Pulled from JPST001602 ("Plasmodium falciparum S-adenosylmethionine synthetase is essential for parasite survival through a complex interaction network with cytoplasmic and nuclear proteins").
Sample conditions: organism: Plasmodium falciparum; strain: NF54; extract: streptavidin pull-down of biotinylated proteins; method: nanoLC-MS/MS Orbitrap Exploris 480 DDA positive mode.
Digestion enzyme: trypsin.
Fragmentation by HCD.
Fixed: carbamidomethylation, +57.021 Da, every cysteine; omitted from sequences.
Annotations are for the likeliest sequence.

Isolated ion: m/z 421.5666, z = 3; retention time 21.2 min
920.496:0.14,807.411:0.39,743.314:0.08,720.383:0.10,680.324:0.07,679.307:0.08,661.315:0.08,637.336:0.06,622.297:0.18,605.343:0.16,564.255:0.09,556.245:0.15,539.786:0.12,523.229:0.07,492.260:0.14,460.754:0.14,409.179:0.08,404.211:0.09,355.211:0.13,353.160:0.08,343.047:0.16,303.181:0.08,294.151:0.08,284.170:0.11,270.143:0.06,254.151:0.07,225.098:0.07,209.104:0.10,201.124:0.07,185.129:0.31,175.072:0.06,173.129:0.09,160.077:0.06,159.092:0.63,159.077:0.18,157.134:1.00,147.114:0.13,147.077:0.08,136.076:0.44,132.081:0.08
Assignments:
- y1, 147.114
- y7, 720.383
- y8, 807.411
- y8^2, 404.211
- y9, 920.496
- y9^2, 460.754
- y2-NH3, 201.124
Sequence: QITISAVGM(ox)QAK
Certainty: 85%
Other contenders: something unlisted, 15%
Formula: C53H95N15O18S; Theoretical neutral mass: 1261.6700 Da; Precursor mass error: +6.3 ppm; Share of listed intensity explained: 17%; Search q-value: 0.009; Neutral mass: 1261.678 Da; Order taken from the database: Q1-T3, A6-A11